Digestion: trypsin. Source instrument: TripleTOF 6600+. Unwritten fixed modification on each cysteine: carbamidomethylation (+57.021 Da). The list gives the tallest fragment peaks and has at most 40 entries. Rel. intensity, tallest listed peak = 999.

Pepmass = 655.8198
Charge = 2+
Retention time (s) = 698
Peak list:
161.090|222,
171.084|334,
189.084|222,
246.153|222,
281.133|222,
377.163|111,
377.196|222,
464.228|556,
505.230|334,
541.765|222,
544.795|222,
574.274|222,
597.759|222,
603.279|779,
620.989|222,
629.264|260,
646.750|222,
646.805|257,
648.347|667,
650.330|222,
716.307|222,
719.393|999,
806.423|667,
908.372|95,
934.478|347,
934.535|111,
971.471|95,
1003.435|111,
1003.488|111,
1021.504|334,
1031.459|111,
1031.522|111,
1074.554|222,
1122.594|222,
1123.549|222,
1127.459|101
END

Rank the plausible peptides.
STTSQSAALSMAR (very strong)

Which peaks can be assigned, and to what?
- a2, 161.090
- b2, 189.084
- y2, 246.153
- b4, 377.163
- y3, 377.196
- y4, 464.228
- b5, 505.230
- prec-H2O++, 646.805
- y6, 648.347
- b8-H2O, 716.307
- y7, 719.393
- y8, 806.423
- y9, 934.478
- y10-H2O, 1003.488
- y10, 1021.504